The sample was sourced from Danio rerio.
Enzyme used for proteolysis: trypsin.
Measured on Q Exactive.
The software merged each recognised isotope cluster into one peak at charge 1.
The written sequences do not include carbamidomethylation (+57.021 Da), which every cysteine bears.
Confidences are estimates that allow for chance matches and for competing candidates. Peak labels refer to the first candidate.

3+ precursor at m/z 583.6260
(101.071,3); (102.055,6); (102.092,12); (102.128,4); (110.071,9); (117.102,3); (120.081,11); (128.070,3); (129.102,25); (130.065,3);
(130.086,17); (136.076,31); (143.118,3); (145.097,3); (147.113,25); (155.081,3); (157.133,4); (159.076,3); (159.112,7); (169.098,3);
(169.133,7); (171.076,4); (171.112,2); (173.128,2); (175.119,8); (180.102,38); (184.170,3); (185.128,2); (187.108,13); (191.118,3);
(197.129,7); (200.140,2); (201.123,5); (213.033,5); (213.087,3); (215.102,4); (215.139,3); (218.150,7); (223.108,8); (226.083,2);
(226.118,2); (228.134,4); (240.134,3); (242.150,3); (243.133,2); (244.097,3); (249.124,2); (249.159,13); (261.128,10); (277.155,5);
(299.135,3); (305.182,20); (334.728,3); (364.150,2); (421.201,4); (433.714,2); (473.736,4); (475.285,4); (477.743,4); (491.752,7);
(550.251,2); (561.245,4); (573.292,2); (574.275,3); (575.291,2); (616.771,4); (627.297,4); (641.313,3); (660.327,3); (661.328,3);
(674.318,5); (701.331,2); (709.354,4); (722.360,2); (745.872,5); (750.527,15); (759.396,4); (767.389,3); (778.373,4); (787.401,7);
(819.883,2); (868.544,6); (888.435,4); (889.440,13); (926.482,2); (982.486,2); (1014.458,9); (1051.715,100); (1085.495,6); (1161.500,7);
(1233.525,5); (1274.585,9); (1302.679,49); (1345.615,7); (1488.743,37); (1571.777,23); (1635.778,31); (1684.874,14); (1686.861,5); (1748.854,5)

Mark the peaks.
ion	m/z
imm(E)	102.055
imm(H)	110.071
y1-H2O	129.102
y1-NH3	130.086
imm(Y)	136.076
y1	147.113
b2-CH4SO	197.129
y2-H2O	200.140
y2-NH3	201.123
y2	218.150
b2	261.128
y3	305.182
internal YEA	364.150
y5	475.285
b8(2+)	491.752
y12(2+)	709.354
y7	767.389
b8	982.486
b10	1274.585
y11	1302.679
b11	1345.615
y13	1488.743
y14-CH4SO	1571.777
y14	1635.778
p	1748.854

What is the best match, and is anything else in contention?
IM[Oxidation]ADIREHYEAVSAK (near certain, 99%)